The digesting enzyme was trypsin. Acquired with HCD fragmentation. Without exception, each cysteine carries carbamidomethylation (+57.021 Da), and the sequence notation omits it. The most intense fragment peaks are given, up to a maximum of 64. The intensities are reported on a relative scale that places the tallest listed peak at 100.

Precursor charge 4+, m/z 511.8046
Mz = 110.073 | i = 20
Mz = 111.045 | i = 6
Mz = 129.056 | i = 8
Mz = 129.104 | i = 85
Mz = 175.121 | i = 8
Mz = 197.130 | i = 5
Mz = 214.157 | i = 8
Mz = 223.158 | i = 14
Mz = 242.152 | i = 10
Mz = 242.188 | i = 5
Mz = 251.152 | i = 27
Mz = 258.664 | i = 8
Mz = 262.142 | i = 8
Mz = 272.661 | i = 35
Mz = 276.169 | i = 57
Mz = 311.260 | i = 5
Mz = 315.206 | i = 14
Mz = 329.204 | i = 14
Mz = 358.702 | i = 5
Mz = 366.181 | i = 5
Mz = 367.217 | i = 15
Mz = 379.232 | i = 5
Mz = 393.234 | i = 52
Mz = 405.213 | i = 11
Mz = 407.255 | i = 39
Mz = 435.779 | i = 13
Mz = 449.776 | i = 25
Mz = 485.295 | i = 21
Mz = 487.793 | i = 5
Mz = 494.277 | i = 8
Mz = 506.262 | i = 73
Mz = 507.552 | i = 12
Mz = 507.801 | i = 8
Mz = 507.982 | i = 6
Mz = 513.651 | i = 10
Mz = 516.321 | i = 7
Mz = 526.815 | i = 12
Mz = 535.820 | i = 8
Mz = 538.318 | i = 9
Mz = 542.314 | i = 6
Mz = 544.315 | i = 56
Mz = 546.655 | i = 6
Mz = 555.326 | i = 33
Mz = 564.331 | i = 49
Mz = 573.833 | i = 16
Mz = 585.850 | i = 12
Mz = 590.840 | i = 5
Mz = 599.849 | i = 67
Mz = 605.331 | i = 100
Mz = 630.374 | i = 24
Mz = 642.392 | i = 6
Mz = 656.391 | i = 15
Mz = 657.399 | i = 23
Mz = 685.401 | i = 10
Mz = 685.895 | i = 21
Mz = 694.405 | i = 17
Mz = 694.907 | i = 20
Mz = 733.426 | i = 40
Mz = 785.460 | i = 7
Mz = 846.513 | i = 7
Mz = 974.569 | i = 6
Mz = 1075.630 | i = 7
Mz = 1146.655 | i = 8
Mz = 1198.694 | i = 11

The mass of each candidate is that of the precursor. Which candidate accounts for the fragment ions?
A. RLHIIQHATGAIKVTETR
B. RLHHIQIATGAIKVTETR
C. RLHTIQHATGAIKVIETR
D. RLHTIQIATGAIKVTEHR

Pick B, RLHHIQIATGAIKVTETR.

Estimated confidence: 0.99
Matched peaks:
- 110.073: H immonium
- 175.121: y1+
- 214.157: int IQ-CO
- 223.158: int LH-CO
- 242.152: int IQ
- 242.188: int IK
- 251.152: int LH
- 272.661: b4++
- 276.169: y2+
- 329.204: b5++
- 358.702: y6-NH3++
- 367.217: y6++
- 393.234: b6++
- 405.213: y3+
- 407.255: b3+
- 449.776: b7++
- 485.295: b8++
- 487.793: y9++
- 506.262: y4+
- 507.552: parent-NH3++++
- 507.801: parent-NH3++++ M+1
- 513.651: b14+++
- 516.321: a4+
- 526.815: b9-H2O++
- 535.820: b9++
- 538.318: y10++
- 544.315: b4+
- 546.655: y15+++
- 555.326: b10-H2O++
- 564.331: b10++
- 573.833: y11++
- 590.840: b11-H2O++
- 599.849: b11++
- 605.331: y5+
- 630.374: y12++
- 656.391: b12++
- 657.399: b5+
- 685.401: y13-H2O++
- 685.895: y13-NH3++
- 694.405: y13++
- 694.907: y13++ M+1
- 733.426: y6+
- 785.460: b6+
- 846.513: y7+
- 974.569: y9+
- 1075.630: y10+
- 1146.655: y11+
- 1198.694: b11+